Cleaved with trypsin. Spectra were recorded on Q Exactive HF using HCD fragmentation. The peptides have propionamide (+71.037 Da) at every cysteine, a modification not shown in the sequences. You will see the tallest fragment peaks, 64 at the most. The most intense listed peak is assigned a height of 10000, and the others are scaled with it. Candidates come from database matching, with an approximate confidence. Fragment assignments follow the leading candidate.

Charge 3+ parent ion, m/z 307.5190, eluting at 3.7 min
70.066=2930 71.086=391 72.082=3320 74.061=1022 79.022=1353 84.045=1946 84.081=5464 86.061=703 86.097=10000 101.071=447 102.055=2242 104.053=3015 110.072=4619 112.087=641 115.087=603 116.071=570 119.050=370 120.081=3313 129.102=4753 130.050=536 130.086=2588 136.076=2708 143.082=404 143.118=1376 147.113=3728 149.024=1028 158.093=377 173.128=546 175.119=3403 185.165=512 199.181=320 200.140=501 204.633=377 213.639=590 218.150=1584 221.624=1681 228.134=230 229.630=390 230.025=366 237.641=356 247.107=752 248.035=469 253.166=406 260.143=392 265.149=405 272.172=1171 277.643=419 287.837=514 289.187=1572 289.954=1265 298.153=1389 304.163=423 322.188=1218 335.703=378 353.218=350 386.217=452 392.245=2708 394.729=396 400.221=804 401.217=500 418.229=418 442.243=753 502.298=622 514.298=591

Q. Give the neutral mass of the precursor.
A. 919.535 Da, i.e. (m/z − 1.00728) × 3.

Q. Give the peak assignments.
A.
- y1 +R, 175.119
- y2 +E, 304.163
- y4 +PL, 514.298
- y5^2 +R, 335.703
- y6^2 +L, 392.245
- y1-NH3, 158.093
- y3-NH3, 400.221
- Imm-P, 70.066
- Imm-E-H2O, 84.045
- Imm-L/I, 86.097
- Imm-E, 102.055
- Imm-H, 110.072
- Imm-R-NH3, 112.087

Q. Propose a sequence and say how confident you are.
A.
1. HLRPLER (high)

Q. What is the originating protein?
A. E3 ubiquitin-protein ligase TRIM47 (TRIM47, Q96LD4), residues 185 to 191.

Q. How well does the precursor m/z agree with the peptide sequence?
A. Using the theoretical m/z of 307.5190, one obtains an error of 0.0 ppm.

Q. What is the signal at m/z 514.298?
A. mz=514.298; ion=y4; description=the last 4 residues (PLER), charge 1+

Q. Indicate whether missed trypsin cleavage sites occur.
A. No site was missed.